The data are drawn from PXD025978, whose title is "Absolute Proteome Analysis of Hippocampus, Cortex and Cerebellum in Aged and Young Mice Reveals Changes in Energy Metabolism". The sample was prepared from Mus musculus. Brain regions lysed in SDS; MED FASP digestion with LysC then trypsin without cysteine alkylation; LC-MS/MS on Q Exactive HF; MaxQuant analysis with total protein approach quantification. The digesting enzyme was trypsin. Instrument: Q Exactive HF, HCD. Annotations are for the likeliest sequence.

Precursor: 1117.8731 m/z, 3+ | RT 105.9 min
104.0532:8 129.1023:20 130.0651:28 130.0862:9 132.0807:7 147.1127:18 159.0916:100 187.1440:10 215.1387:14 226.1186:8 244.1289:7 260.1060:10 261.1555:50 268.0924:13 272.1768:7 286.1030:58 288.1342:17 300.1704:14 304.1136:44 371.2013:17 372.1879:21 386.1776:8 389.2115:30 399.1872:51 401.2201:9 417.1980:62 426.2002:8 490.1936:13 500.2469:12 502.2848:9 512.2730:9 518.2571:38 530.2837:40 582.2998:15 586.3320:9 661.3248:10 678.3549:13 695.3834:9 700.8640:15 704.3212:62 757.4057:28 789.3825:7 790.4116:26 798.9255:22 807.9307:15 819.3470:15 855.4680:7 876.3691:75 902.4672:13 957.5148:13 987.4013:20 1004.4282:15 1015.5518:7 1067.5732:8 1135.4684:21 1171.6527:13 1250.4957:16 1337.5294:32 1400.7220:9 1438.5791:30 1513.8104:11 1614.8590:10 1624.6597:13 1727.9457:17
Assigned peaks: 147.1127 y1, 261.1555 y2, 389.2115 y3, 518.2571 y4, 704.3212 y6, 819.3470 y7, 876.3691 y8, 1004.4282 y9, 1135.4684 y10, 1250.4957 y11, 1337.5294 y12, 1438.5791 y13, 1624.6597 y14, 304.1136 b3, 417.1980 b4, 530.2837 b5, 661.3248 b6, 789.3825 b7, 902.4672 b8, 1015.5518 b9, 1171.6527 b10, 586.3320 b10 2+, 1400.7220 b12, 700.8640 b12 2+, 1513.8104 b13, 757.4057 b13 2+, 1614.8590 b14, 807.9307 b14 2+, 1727.9457 b15, 957.5148 b16 2+, 129.1023 y1-H2O, 130.0862 y1-NH3, 244.1289 y2-NH3, 371.2013 y3-H2O, 372.1879 y3-NH3, 500.2469 y4-H2O, 987.4013 y9-NH3, 286.1030 b3-H2O, 399.1872 b4-H2O, 512.2730 b5-H2O, 798.9255 b14-H2O 2+, 855.4680 b15-H2O 2+, 502.2848 a5, 187.1440 TL-CO internal, 215.1387 TL internal, 260.1060 MQ internal, 272.1768 LW-CO internal, 288.1342 WT internal, 300.1704 LW internal, 386.1776 RDN internal, 401.2201 TLW internal, 490.1936 WTSD internal, 104.0532 imm M, 159.0916 imm W
Peptide: DSTLIMQLLRDNLTLWTSDMQGDGEEQNK 99%
PTMs: none | Formula: C140H227N39O52S2 | Monoisotopic mass: 3350.5759 Da | Matched intensity: 90% | Source protein: 14-3-3 protein epsilon (Ywhae, P62259) | Taxon: Mus musculus | Residues whose order the peaks leave open: D1-T3, D11-N12, G24-E25